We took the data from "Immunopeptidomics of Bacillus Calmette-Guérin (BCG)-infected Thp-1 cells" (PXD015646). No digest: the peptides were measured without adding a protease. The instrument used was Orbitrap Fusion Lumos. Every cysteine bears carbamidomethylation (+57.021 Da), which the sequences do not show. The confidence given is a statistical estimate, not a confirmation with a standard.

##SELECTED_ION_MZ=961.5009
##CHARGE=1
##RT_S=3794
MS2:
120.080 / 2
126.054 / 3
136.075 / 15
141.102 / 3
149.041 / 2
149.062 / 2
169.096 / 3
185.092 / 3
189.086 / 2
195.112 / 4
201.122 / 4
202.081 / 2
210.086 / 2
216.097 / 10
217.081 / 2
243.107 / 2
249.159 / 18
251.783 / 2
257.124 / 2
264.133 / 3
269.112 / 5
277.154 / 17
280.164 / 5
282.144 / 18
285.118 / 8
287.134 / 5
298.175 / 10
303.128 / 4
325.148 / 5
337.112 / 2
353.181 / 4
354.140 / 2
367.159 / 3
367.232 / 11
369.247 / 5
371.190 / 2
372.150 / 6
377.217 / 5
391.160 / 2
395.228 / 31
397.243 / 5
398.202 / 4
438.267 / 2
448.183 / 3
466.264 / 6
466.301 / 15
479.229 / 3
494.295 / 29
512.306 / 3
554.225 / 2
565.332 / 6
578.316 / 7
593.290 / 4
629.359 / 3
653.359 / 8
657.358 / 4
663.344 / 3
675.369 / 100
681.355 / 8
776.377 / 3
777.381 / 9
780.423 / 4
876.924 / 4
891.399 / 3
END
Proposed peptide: SQAPPSLVY - near certain, 98%
Modifications: none; Error: +2.1 ppm; Share of listed intensity explained: 57%; Cleavages seen: 5 of 8; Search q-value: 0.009; Precursor neutral mass: 960.494 Da; Order taken from the database: S1-Q2, P5-L7
Marked peaks: 578.316 = y5, 675.369 = y6 +P, 216.097 = b2 +SQ, 287.134 = b3 +A, 681.355 = b7, 780.423 = b8 +V, 657.358 = y6-H2O, 367.159 = b4-NH3, 663.344 = b7-H2O, 653.359 = a7, 264.133 = PPS-H2O internal, 280.164 = PSL-H2O internal, 282.144 = PPS internal, 298.175 = PSL internal, 353.181 = APPS internal, 395.228 = PPSL internal, 397.243 = PSLV internal, 494.295 = PPSLV internal, 136.075 = Imm-Y